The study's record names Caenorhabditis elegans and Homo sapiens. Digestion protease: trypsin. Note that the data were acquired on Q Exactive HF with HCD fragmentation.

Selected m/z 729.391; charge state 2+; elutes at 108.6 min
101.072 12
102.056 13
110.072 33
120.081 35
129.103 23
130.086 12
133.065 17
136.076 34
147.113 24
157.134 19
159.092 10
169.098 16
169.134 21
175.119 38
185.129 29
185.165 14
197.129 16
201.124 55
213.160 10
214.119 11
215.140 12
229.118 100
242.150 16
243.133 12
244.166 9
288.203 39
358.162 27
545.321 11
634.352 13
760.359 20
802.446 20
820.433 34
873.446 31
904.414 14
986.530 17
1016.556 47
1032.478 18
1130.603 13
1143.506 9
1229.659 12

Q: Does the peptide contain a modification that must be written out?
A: None to report.

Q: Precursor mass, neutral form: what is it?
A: 1456.767 Da, where the mass equals 2 times (m/z − 1.00728).

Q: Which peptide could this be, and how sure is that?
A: VEVNPVWTGTISR (near certain)

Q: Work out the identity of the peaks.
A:
- y1, 175.119
- y6, 634.352
- y7, 820.433
- y9, 1016.556
- y10, 1130.603
- y11, 1229.659
- b2, 229.118
- a2, 201.124
- immonium E, 102.056
- immonium W, 159.092

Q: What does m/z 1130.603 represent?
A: m/z 1130.603 is y10: the last 10 residues (NPVWTGTISR), charge 1+.